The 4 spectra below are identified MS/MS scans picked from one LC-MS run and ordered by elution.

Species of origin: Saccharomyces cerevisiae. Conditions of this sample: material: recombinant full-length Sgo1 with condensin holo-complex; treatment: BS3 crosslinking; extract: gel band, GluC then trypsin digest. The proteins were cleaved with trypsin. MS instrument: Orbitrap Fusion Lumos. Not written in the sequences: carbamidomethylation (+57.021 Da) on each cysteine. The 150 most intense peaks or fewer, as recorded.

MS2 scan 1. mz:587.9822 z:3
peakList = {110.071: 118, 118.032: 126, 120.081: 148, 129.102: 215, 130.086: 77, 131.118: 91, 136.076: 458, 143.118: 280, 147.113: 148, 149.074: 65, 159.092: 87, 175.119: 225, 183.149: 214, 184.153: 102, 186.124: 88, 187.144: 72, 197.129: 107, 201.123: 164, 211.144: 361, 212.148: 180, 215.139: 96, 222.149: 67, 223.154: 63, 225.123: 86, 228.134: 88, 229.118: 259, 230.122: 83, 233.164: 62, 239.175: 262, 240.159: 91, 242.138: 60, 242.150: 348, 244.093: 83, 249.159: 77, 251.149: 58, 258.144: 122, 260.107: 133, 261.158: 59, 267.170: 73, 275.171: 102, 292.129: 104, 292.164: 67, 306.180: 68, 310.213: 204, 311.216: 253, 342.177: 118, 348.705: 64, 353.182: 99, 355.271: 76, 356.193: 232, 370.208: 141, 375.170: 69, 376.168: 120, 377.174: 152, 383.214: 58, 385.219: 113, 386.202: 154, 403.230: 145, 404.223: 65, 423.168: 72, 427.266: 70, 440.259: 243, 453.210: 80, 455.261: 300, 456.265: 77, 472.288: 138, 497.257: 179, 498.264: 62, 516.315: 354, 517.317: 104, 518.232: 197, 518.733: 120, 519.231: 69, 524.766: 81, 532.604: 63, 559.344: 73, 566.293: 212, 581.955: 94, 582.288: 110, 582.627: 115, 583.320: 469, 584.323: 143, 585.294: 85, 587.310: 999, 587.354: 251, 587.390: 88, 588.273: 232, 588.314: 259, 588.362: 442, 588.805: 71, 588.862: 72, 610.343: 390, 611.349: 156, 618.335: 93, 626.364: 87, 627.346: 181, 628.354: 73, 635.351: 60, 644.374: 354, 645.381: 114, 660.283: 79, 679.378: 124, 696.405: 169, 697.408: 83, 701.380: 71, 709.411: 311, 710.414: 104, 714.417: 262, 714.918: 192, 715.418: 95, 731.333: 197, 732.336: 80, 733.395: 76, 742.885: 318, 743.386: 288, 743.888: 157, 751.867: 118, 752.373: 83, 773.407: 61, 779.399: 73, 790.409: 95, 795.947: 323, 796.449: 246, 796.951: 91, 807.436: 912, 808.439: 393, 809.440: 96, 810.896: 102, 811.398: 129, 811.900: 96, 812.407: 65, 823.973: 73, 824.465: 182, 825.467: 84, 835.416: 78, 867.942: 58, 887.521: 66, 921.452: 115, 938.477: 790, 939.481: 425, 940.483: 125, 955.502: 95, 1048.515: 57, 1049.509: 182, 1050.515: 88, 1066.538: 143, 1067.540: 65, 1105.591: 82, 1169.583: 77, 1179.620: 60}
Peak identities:
- y(1), 147.113
- y(2), 275.171
- y(3), 403.230
- y(4), 516.315
- y(5), 644.374
- y(6), 807.436
- y(6)(2+), 404.223
- y(7), 938.477
- y(8), 1066.538
- y(9), 1179.620
- b(2), 242.150
- b(3), 356.193
- b(4), 455.261
- b(5), 583.320
- b(6), 696.405
- b(7), 824.465
- b(8), 955.502
- y(1)-18, 129.102
- y(1)-17, 130.086
- y(2)-17, 258.144
- y(3)-18, 385.219
- y(3)-17, 386.202
- y(5)-17, 627.346
- y(6)-17, 790.409
- y(7)-17, 921.452
- y(8)-17, 1049.509
- b(2)-17, 225.123
- b(5)-17, 566.293
- b(6)-17, 679.378
- a(4), 427.266
- internal-VQ, 228.134
- internal-QM, 260.107
- internal-YQ, 292.129
- internal-QNV, 342.177
- internal-QLQ, 370.208
- internal-QMY, 423.168
- internal-QLQQ, 498.264
- imm. Y, 136.076
- b(4)+i, 456.265
- y(4)+i, 517.317
- b(5)+i, 584.323
- y(5)-17+i, 628.354
- y(5)+i, 645.381
- b(6)+i, 697.408
- y(6)+i, 808.439
- y(6)+2i, 809.440
- b(7)+i, 825.467
- y(7)+i, 939.481
- y(7)+2i, 940.483
- y(8)-17+i, 1050.515
- y(8)+i, 1067.540
Likeliest peptide: LQNVQLQMYQLQQK (99%)
Chemical formula: C77H128N22O23S
Mass error: +0.2 ppm
Matched intensity: 41%

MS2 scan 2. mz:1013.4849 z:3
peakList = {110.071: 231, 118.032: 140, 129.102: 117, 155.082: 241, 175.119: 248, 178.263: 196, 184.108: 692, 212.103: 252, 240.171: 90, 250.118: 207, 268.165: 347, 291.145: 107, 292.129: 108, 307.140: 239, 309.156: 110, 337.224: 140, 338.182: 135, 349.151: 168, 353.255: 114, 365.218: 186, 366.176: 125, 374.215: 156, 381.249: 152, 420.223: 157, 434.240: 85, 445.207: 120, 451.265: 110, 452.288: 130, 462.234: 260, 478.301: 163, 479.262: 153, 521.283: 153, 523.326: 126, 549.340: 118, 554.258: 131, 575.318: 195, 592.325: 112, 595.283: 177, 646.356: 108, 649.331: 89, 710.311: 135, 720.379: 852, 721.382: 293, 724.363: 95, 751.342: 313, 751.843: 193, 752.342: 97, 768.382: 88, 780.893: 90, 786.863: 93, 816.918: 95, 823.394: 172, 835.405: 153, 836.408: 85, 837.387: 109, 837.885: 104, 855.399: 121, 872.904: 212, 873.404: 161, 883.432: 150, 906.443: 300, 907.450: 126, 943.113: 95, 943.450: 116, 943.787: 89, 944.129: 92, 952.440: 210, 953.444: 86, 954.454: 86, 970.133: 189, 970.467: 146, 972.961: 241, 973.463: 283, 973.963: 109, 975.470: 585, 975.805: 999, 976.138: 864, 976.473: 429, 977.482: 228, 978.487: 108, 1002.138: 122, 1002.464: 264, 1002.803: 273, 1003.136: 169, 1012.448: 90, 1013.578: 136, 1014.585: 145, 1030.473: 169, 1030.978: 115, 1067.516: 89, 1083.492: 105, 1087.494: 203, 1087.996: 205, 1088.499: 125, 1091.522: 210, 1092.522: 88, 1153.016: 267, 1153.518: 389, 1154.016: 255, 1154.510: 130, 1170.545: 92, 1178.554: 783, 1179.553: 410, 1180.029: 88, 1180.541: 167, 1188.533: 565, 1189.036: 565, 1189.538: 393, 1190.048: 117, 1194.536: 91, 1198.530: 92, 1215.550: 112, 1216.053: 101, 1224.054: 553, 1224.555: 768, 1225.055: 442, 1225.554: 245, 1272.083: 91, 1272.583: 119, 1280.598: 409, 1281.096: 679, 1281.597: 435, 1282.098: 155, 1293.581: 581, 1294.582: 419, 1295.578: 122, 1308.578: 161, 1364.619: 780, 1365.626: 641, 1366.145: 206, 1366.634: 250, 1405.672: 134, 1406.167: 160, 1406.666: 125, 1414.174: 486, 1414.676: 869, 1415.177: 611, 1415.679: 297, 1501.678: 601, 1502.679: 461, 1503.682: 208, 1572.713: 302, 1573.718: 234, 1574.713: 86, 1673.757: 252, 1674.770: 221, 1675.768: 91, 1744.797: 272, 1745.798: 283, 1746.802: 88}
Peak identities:
- y(1), 175.119
- y(3), 374.215
- y(4), 521.283
- y(5), 592.325
- y(6), 720.379
- y(7), 835.405
- y(8), 906.443
- y(10), 1091.522
- y(11), 1178.554
- y(12), 1293.581
- y(13), 1364.619
- y(14), 1501.678
- y(14)(2+), 751.342
- y(15), 1572.713
- y(15)(2+), 786.863
- y(16), 1673.757
- y(16)(2+), 837.387
- y(17), 1744.797
- y(17)(2+), 872.904
- y(19)(2+), 972.961
- y(20)(2+), 1030.473
- y(21)(2+), 1087.494
- y(22)(2+), 1153.016
- y(23)(2+), 1188.533
- y(25)(2+), 1280.598
- y(28)(2+), 1414.174
- y(28)(3+), 943.113
- y(29)(3+), 975.470
- b(2), 212.103
- b(3), 309.156
- b(4), 366.176
- b(5), 479.262
- y(8)-17(2+), 445.207
- y(23)-17(2+), 1180.029
- y(25)-17(2+), 1272.083
- y(28)-17(2+), 1405.672
- b(3)-18, 291.145
- b(3)-17, 292.129
- b(4)-17, 349.151
- b(5)-17, 462.234
- b(6)-17, 575.318
- b(7)-17, 646.356
- b(25)-17(2+), 1215.550
- a(2), 184.108
- a(4), 338.182
- a(5), 451.265
- internal-PG, 155.082
- internal-PGI, 268.165
- internal-PPGI, 365.218
- internal-PGIL, 381.249
- internal-PGILA, 452.288
- internal-PPGIL, 478.301
- internal-PGILAA, 523.326
- internal-PPGILA, 549.340
- imm. H, 110.071
- y(6)+i, 721.382
- y(14)(2+)+i, 751.843
- y(14)(2+)+2i, 752.342
- y(7)+i, 836.408
- y(16)(2+)+i, 837.885
- y(17)(2+)+i, 873.404
- y(8)+i, 907.450
- y(28)(3+)+i, 943.450
- y(28)(3+)+2i, 943.787
- y(28)(3+)+3i, 944.129
- y(19)(2+)+i, 973.463
- y(19)(2+)+2i, 973.963
- y(29)(3+)+i, 975.805
- y(29)(3+)+2i, 976.138
- y(29)(3+)+3i, 976.473
- y(20)(2+)+i, 1030.978
- y(21)(2+)+i, 1087.996
- y(21)(2+)+2i, 1088.499
- y(10)+i, 1092.522
- y(22)(2+)+i, 1153.518
- y(22)(2+)+2i, 1154.016
- y(22)(2+)+3i, 1154.510
- y(11)+i, 1179.553
- y(23)-17(2+)+i, 1180.541
- y(23)(2+)+i, 1189.036
- y(23)(2+)+2i, 1189.538
- y(23)(2+)+3i, 1190.048
- b(25)-17(2+)+i, 1216.053
- y(25)-17(2+)+i, 1272.583
- y(25)(2+)+i, 1281.096
- y(25)(2+)+2i, 1281.597
- y(25)(2+)+3i, 1282.098
- y(12)+i, 1294.582
- y(12)+2i, 1295.578
- y(13)+i, 1365.626
- y(13)+2i, 1366.634
- y(28)-17(2+)+i, 1406.167
- y(28)-17(2+)+2i, 1406.666
- y(28)(2+)+i, 1414.676
- y(28)(2+)+2i, 1415.177
- y(28)(2+)+3i, 1415.679
- y(14)+i, 1502.679
- y(14)+2i, 1503.682
- y(15)+i, 1573.718
- y(15)+2i, 1574.713
- y(16)+i, 1674.770
- y(16)+2i, 1675.768
- y(17)+i, 1745.798
- y(17)+2i, 1746.802
Likeliest peptide: NPPGILAAMNDSIATAHADSNAADQAFAQR (99%)
Chemical formula: C127H200N40O45S
Mass error: +0.6 ppm
Matched intensity: 78%

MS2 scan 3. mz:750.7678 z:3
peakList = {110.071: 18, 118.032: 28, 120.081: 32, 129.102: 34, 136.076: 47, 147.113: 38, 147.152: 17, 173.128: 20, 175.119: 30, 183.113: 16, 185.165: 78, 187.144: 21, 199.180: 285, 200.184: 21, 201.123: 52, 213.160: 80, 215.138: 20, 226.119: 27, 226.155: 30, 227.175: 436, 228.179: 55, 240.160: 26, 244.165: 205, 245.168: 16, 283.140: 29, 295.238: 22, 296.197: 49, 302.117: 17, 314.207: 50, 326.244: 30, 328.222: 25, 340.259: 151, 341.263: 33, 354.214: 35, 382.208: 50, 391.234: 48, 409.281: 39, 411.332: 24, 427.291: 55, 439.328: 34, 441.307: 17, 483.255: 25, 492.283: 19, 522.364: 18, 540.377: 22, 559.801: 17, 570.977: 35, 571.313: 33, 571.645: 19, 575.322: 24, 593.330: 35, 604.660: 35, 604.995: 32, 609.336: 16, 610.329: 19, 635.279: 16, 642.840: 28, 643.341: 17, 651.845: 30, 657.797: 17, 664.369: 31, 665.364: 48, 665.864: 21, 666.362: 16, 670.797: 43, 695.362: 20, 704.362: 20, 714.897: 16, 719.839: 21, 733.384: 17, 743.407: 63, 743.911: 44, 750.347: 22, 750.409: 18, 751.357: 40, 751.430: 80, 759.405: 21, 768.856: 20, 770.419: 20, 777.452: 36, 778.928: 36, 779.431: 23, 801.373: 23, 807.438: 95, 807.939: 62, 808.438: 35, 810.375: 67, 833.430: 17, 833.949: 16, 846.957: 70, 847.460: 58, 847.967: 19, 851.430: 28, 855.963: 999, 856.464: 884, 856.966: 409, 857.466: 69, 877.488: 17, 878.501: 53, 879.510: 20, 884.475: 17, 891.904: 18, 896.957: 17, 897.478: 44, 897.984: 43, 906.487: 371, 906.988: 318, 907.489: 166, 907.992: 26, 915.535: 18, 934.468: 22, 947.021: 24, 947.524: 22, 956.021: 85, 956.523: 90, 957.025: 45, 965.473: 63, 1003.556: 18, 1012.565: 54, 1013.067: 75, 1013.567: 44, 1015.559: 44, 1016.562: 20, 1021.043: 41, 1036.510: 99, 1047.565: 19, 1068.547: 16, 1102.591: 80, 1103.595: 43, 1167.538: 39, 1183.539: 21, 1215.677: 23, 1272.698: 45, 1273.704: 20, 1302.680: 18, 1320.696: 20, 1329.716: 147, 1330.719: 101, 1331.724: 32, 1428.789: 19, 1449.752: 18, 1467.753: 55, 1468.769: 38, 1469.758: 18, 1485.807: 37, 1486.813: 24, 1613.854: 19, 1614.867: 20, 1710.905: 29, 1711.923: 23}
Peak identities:
- y(1), 147.113
- y(2), 244.165
- y(3), 391.234
- y(4), 492.283
- y(5), 593.330
- y(6), 664.369
- y(7), 777.452
- y(8), 878.501
- y(9), 1015.559
- y(10), 1102.591
- y(11), 1215.677
- y(12), 1272.698
- y(13), 1329.716
- y(13)(2+), 665.364
- y(14), 1428.789
- y(14)(2+), 714.897
- y(15), 1485.807
- y(15)(2+), 743.407
- y(16)(2+), 778.928
- y(17), 1613.854
- y(17)(2+), 807.438
- y(18), 1710.905
- y(18)(2+), 855.963
- y(19)(2+), 906.487
- y(20)(2+), 956.021
- y(21)(2+), 1012.565
- b(2), 227.175
- b(3), 340.259
- b(4), 439.328
- b(5), 540.377
- y(1)-18, 129.102
- y(2)-18, 226.155
- y(5)-18, 575.322
- y(16)-17(2+), 770.419
- y(18)-18(2+), 846.957
- y(19)-18(2+), 897.478
- y(20)-18(2+), 947.021
- y(21)-18(2+), 1003.556
- b(5)-18, 522.364
- a(2), 199.180
- a(4), 411.332
- internal-VT-28, 173.128
- internal-VT-18, 183.113
- internal-IV-28, 185.165
- internal-TL-28, 187.144
- internal-VT, 201.123
- internal-IV, 213.160
- internal-TL, 215.138
- internal-PGA, 226.119
- internal-PGAG, 283.140
- internal-IVT-18, 296.197
- internal-IVT, 314.207
- internal-LIV, 326.244
- internal-PGAGV, 382.208
- internal-LIVT, 427.291
- imm. H, 110.071
- imm. F, 120.081
- a(2)+i, 200.184
- b(2)+i, 228.179
- y(2)+i, 245.168
- b(3)+i, 341.263
- y(13)(2+)+i, 665.864
- y(13)(2+)+2i, 666.362
- y(15)(2+)+i, 743.911
- y(16)(2+)+i, 779.431
- y(17)(2+)+i, 807.939
- y(17)(2+)+2i, 808.438
- y(18)-18(2+)+i, 847.460
- y(18)-18(2+)+2i, 847.967
- y(18)(2+)+i, 856.464
- y(18)(2+)+2i, 856.966
- y(18)(2+)+3i, 857.466
- y(8)+i, 879.510
- y(19)-18(2+)+i, 897.984
- y(19)(2+)+i, 906.988
- y(19)(2+)+2i, 907.489
- y(19)(2+)+3i, 907.992
- y(20)-18(2+)+i, 947.524
- y(20)(2+)+i, 956.523
- y(20)(2+)+2i, 957.025
- y(21)(2+)+i, 1013.067
- y(21)(2+)+2i, 1013.567
- y(9)+i, 1016.562
- y(10)+i, 1103.595
- y(12)+i, 1273.704
- y(13)+i, 1330.719
- y(13)+2i, 1331.724
- y(15)+i, 1486.813
- y(17)+i, 1614.867
Likeliest peptide: ILIVTPGAGVGGLSHTLATTFPK (99%)
Chemical formula: C104H172N26O29
Mass error: +1.4 ppm
Matched intensity: 81%

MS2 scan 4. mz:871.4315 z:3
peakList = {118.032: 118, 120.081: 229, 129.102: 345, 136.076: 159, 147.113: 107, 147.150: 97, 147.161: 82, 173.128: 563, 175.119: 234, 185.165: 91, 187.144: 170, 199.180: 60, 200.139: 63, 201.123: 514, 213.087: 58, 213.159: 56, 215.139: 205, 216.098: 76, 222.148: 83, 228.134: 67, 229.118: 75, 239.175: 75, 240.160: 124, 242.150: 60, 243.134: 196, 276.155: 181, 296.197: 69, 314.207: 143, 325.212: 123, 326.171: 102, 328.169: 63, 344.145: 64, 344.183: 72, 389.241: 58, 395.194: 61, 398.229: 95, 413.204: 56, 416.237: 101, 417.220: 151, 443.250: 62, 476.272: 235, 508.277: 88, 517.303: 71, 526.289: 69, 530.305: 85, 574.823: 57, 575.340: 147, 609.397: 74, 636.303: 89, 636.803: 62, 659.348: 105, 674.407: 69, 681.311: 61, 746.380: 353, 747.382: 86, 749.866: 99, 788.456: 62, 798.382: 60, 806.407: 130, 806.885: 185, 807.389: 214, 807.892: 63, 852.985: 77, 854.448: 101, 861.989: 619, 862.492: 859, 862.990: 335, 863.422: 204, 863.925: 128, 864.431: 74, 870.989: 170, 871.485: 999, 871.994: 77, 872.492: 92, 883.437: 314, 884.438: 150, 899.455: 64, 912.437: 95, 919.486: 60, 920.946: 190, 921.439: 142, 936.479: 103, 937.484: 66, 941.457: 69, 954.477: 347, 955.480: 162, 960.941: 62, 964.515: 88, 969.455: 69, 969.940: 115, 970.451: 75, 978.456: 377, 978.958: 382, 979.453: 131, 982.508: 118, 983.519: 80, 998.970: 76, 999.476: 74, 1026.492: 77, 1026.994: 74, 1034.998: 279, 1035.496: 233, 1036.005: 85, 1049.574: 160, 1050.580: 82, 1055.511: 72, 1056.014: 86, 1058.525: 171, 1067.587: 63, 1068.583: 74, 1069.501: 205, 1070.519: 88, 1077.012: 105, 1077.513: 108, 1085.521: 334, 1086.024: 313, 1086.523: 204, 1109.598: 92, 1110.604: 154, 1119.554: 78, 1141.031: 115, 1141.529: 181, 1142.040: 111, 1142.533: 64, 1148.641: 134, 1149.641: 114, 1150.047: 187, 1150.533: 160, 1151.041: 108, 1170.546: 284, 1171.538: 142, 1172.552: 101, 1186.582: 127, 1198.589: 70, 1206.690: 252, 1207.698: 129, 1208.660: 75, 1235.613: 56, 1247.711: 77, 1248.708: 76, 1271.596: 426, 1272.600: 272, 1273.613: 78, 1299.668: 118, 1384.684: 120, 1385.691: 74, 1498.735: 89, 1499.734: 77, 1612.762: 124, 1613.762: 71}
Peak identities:
- y(1), 175.119
- y(3), 417.220
- y(4), 530.305
- y(5), 659.348
- y(6), 746.380
- y(7), 883.437
- y(8), 954.477
- y(9), 1069.501
- y(10), 1170.546
- y(11), 1271.596
- y(11)(2+), 636.303
- y(12), 1384.684
- y(13), 1498.735
- y(13)(2+), 749.866
- y(14), 1612.762
- y(14)(2+), 806.885
- y(15)(2+), 863.422
- y(16)(2+), 920.946
- y(17)(2+), 978.456
- y(18)(2+), 1034.998
- y(19)(2+), 1085.521
- y(20)(2+), 1150.047
- b(2), 201.123
- b(3), 314.207
- b(4), 443.250
- y(16)-17(2+), 912.437
- y(17)-18(2+), 969.455
- y(17)-17(2+), 969.940
- y(18)-17(2+), 1026.492
- y(19)-17(2+), 1077.012
- y(20)-18(2+), 1141.031
- y(20)-17(2+), 1141.529
- b(3)-18, 296.197
- b(5)-18, 526.289
- b(9)-18, 982.508
- a(2), 173.128
- internal-TL-28, 187.144
- internal-LN-28, 200.139
- internal-TL, 215.139
- internal-LN, 228.134
- internal-LD, 229.118
- internal-IE, 243.134
- internal-IET-18, 326.171
- internal-LDD, 344.145
- internal-IET, 344.183
- y(11)(2+)+i, 636.803
- y(6)+i, 747.382
- y(14)(2+)+i, 807.389
- y(14)(2+)+2i, 807.892
- y(15)(2+)+i, 863.925
- y(15)(2+)+2i, 864.431
- y(7)+i, 884.438
- y(8)+i, 955.480
- y(17)(2+)+i, 978.958
- y(17)(2+)+2i, 979.453
- b(9)-18+i, 983.519
- y(18)-17(2+)+i, 1026.994
- y(18)(2+)+i, 1035.496
- y(18)(2+)+2i, 1036.005
- y(19)-17(2+)+i, 1077.513
- y(19)(2+)+i, 1086.024
- y(19)(2+)+2i, 1086.523
- y(20)-17(2+)+i, 1142.040
- y(20)-17(2+)+2i, 1142.533
- y(11)+i, 1272.600
- y(11)+2i, 1273.613
- y(12)+i, 1385.691
- y(13)+i, 1499.734
- y(14)+i, 1613.762
Likeliest peptide: SIIETLDDLNNLTTDAHSEINQR (99%)
Chemical formula: C108H178N32O43
Mass error: +0.0 ppm
Matched intensity: 52%